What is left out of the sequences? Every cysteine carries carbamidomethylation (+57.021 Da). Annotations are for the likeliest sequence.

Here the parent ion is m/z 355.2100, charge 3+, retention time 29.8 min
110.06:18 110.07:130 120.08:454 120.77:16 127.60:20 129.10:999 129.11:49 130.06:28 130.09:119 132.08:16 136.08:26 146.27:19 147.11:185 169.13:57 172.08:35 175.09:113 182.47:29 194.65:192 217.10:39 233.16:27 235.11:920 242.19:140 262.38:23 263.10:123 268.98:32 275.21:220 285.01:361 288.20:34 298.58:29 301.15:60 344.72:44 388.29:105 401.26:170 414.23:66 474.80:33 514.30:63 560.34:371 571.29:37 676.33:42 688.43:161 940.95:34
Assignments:
129.10,y1-H2O
235.11,a2
120.08,imm(F)
560.34,y5
275.21,y2
194.65,y3++
147.11,y1
401.26,y7++
688.43,y6
242.19,LK internal
263.10,b2
130.09,y1-NH3
388.29,y3
414.23,LKGN(+0.98) internal
301.15,KGN(+0.98) internal
344.72,y6++
676.33,b6
474.80,y8++
Sequence: DFLKGN(+0.98)IKK
Match probability: 99%
Formula: C49H82N12O14
Calculated monoisotopic mass: 1062.6073 Da
Error: +0.8 ppm
Protein: Heme oxygenase 2 (HMOX2, P30519)
Residues: 56-64
Observed mass: 1062.608 Da
Residues whose order the peaks leave open: G5-N6

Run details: Sample from Homo sapiens. The protease here was trypsin. How were the ions fragmented? By HCD.